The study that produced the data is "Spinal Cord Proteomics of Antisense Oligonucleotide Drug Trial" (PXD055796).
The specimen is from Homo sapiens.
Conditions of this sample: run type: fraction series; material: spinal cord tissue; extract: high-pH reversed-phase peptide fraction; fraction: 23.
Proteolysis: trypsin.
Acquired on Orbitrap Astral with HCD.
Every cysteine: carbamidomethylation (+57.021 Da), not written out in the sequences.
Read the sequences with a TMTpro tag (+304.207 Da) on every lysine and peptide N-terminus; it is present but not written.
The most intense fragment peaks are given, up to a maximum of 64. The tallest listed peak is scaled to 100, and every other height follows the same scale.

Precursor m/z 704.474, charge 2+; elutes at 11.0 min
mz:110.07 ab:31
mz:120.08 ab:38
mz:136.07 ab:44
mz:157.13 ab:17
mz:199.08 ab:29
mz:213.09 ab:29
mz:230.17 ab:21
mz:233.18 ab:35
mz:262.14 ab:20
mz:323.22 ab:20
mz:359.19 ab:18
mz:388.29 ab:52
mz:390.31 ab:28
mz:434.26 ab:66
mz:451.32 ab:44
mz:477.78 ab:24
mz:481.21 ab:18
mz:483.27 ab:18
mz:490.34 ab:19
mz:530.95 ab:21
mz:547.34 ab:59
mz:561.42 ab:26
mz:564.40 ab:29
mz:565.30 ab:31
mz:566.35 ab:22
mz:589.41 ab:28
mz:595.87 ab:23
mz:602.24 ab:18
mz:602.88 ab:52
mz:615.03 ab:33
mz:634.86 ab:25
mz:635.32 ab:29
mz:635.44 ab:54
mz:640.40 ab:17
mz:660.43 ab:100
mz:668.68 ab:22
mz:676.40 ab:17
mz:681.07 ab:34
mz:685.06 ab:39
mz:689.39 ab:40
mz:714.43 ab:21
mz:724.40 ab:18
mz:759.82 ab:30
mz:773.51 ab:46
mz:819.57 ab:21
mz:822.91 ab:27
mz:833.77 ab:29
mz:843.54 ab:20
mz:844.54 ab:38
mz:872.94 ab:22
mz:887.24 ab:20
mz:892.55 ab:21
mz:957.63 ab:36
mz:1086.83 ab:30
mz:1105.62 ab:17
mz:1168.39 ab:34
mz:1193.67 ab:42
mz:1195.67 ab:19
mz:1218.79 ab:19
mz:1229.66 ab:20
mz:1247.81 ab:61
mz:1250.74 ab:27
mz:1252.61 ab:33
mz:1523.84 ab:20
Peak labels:
m/z 660.43: b3+
m/z 434.26: b1+
m/z 547.34: b2+
m/z 635.44: y3+
m/z 773.51: b4+
m/z 451.32: y1+
m/z 844.54: b5+
m/z 957.63: b6+
m/z 564.40: y2+
Likeliest peptide: ELILAIK
Probability correct: 50%
Alternatives: ELLLALK - 50%